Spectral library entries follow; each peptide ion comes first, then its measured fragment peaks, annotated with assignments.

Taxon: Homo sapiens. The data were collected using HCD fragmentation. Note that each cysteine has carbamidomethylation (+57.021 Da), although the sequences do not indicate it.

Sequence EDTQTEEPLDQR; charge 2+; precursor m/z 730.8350
119.083, 2; 122.457, 2
132.505, 2; 175.121, 3 y1
190.275, 3; 212.105, 5 int TQ-H2O
217.084, 4 a2; 227.068, 6 b2-H2O
230.115, 16 int TQ; 231.099, 3 int TE
245.079, 7 b2; 273.032, 3
295.017, 3; 303.180, 53 y2
310.107, 5; 313.027, 7
313.152, 3; 327.132, 7 int DTQ-H2O
328.115, 11 b3-H2O; 345.146, 10 int DTQ
346.128, 3 b3; 363.153, 4
405.990, 7; 414.201, 4
418.207, 7 y3; 438.165, 5
456.175, 5 b4-H2O; 456.239, 5
480.505, 3; 486.364, 3
522.189, 4; 537.643, 3
539.213, 5; 540.197, 4
545.730, 3; 549.275, 3 y9-H2O²⁺
557.223, 7 b5-H2O; 628.348, 100 y5
650.260, 3; 686.271, 6 b6-H2O
739.372, 5; 757.393, 41 y6
858.434, 4; 868.418, 3 y7-H2O
886.438, 42 y7; 987.483, 66 y8
1115.524, 5
P(correct): 99%

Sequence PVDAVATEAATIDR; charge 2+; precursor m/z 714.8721
136.076, 6; 152.057, 8
155.119, 5; 169.134, 54 a2
175.120, 12 y1; 197.130, 15 b2
224.840, 8; 235.145, 6
254.153, 6; 294.953, 34
312.157, 53 b3; 383.196, 69 b4
482.263, 14 b5; 646.355, 12 y6
775.394, 12 y7; 876.445, 49 y8
947.484, 100 y9; 949.467, 11
1003.981, 11; 1046.553, 18 y10
1232.621, 28 y12
P(correct): 99%

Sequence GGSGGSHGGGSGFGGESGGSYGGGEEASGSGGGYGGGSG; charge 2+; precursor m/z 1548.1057
137.148, 9; 155.020, 10
166.096, 10; 201.711, 10
334.137, 11 y5; 430.858, 12
479.186, 14 y6-H2O; 497.199, 42 y6
536.213, 22 y7-H2O; 540.219, 23 b7
548.208, 14; 554.219, 40 y7
597.234, 10 b8; 611.240, 44 y8
654.263, 13 b9; 668.263, 100 y9
711.279, 21 b10; 737.280, 16 y10-H2O
755.296, 58 y10; 798.306, 18 b11
812.320, 97 y11; 899.348, 96 y12
952.363, 12 y13-H2O; 970.384, 55 y13
974.399, 14 a13; 1002.407, 71 b13
1059.423, 18 b14; 1099.417, 19 y14
1116.427, 13 b15; 1245.489, 81 b16
1324.502, 18 y17-H2O; 1332.522, 69 b17
1364.525, 12; 1367.525, 14
1373.000, 18; 1382.032, 16
1389.530, 16 b18; 1390.528, 16 y34²⁺
1399.525, 86 y18; 1400.546, 36
1410.032, 15 b35²⁺; 1446.560, 23 b19
1448.067, 15; 1530.587, 21
1533.571, 36 b20; 1539.093, 74 precursor-H2O²⁺
1562.611, 20 y19; 1649.640, 14 y20
1678.609, 23; 1696.674, 71 b21
1698.642, 22; 1763.655, 15 y22
1810.689, 16 b23; 1850.649, 17
1997.742, 14; 2093.754, 17 y26
2125.796, 36 b26; 2126.738, 54
2196.789, 45; 2959.053, 15
P(correct): 99%